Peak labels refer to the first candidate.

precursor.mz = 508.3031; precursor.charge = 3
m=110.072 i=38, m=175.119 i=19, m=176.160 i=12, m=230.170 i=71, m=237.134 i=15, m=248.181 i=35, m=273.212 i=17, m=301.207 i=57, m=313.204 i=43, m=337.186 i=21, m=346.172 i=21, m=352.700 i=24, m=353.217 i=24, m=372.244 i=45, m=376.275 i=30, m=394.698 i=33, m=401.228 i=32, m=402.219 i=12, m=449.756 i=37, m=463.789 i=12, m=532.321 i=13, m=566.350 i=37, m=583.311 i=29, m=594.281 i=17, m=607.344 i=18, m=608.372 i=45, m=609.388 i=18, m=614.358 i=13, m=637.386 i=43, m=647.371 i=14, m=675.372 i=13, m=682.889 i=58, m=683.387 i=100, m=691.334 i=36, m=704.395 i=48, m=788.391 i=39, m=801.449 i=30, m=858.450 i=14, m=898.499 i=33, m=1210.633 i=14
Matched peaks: 230.17 -> cleaved tag | 273.21 -> a1 | 301.21 -> b1 | 313.20 -> b4²⁺ | 352.70 -> y4²⁺ | 353.22 -> b5-NH3²⁺ | 372.24 -> b2 | 376.28 -> y1 | 401.23 -> y5²⁺ | 449.76 -> y6²⁺ | 607.34 -> y3 | 608.37 -> b4-NH3 | 704.40 -> y4 | 801.45 -> y5 | 898.50 -> y6
Best match: (tmt)-AAPRPPPAC(cam)K(tmt)
ID confidence: 0.99
Formula: C62[13C]8H117N17[15N]2O16S
Theoretical neutral mass: 1521.8855 Da
Precursor mass error: +1.3 ppm
Intensity explained: 45%
Cleavages seen: 7 of 9
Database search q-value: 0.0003
Protein match: ATP-dependent RNA helicase DHX29 (DHX29, A0A8V0YU49)
Residues: 51-60
Protein's organism: Gallus gallus
Observed mass: 1521.887 Da

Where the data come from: The sample was taken from Gallus gallus. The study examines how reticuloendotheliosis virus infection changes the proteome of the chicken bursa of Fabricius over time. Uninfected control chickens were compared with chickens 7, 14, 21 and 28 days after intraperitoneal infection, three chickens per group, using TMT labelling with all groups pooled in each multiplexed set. Recorded for this sample: strain: specific-pathogen-free chicken; material: bursa of Fabricius; fraction: 8. enzyme=trypsin. How were the spectra acquired? On Q Exactive Plus, using HCD.